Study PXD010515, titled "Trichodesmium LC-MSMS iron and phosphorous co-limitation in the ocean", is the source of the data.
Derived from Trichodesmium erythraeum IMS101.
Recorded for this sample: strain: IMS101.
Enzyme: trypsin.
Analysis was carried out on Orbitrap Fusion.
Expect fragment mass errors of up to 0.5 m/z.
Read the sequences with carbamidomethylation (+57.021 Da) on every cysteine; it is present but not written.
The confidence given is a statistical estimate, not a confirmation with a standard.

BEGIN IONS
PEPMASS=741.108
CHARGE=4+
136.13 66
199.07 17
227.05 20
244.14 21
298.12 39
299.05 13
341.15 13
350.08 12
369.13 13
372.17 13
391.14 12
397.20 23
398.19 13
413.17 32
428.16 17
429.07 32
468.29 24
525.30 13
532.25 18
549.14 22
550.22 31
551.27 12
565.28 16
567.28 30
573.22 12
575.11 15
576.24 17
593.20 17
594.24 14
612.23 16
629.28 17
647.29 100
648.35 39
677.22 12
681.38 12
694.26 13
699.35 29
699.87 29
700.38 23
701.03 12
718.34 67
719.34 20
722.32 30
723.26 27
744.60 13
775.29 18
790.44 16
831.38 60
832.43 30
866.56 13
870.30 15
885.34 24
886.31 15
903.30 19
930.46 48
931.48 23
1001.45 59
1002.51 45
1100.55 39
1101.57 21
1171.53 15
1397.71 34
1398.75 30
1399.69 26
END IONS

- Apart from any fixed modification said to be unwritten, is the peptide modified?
  Negative.

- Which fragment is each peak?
  y3 +HEK 413.17
y4 +H 550.22
y5 +P 647.29
y6 +A 718.34
y7 +I 831.38
y8 +V 930.46
y9 +A 1001.45
y10 +V 1100.55
y11 +A 1171.53
y13 +PE 1397.71
y13 2+ 699.35
y21 3+ 790.44
b2 +QD 244.14
b5 +SDF 593.20
b7 +FY 903.30
y4-H2O 532.25
y5-H2O 629.28
b2-NH3 227.05
b4-H2O 428.16
b4-NH3 429.07
b5-H2O 575.11
b5-NH3 576.24
b6-H2O 722.32
b7-H2O 885.34
immonium Y 136.13
y4 M+1 551.27
y5 M+1 648.35
y6 M+1 719.34
y7 M+1 832.43
y9 M+1 1002.51
y10 M+1 1101.57
y13 M+1 1398.75

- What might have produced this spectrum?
  QDSDFFYLTGFNEPEAVAVIAPHHEK, firm, 99%

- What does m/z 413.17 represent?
  The peak at m/z 413.17 comes from y3, that is, the last 3 residues (HEK), charge 1+.